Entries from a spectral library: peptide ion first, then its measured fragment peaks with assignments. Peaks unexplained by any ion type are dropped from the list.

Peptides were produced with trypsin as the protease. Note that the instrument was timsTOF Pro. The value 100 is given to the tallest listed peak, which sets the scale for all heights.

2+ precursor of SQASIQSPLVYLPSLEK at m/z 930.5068
(1860.01,66) [prec]
(1644.91,13) [y15]
(1373.76,51) [y12]
(1355.76,6) [y12-H2O]
(1287.69,5) [b12]
(1245.70,43) [y11]
(1174.60,8) [b11]
(1158.67,79) [y10]
(1011.55,7) [b10]
(993.53,7) [b10-H2O]
(948.54,16) [y8]
(921.50,13) [prec-H2O^2+]
(849.47,39) [y7]
(787.45,4) [y14^2+]
(702.34,35) [b7]
(686.40,44) [y6]
(684.33,27) [b7-H2O]
(615.31,22) [b6]
(597.30,15) [b6-H2O]
(573.32,100) [y5]
(555.31,4) [y5-H2O]
(487.25,9) [b5]
(469.24,54) [b5-H2O]
(459.25,5) [a5]
(427.22,2) [int(PSLE)]
(374.16,25) [b4]
(356.15,21) [b4-H2O]
(329.18,4) [int(SIQ)]
(287.13,11) [b3]
Assignment confidence: 99%

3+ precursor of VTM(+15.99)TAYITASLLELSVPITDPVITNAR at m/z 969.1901
(1691.89,6) [b16-H2O]
(1523.80,9) [b14]
(1410.72,12) [b13]
(1295.72,5) [y12]
(1281.67,23) [b12]
(1263.65,3) [b12-H2O]
(1196.66,100) [y11]
(1168.59,6) [b11]
(1055.51,2) [b10]
(1037.49,5) [b10-H2O]
(986.52,12) [y9]
(897.44,2) [b8]
(885.48,7) [y8]
(879.43,2) [b8-H2O]
(796.40,18) [b7]
(778.37,2) [b7-H2O]
(770.45,16) [y7]
(683.30,10) [b6]
(665.30,3) [b6-H2O]
(574.33,2) [y5]
(502.23,8) [b5-H2O]
(461.25,2) [y4]
(425.24,1) [int(DPVI)]
Assignment confidence: 99%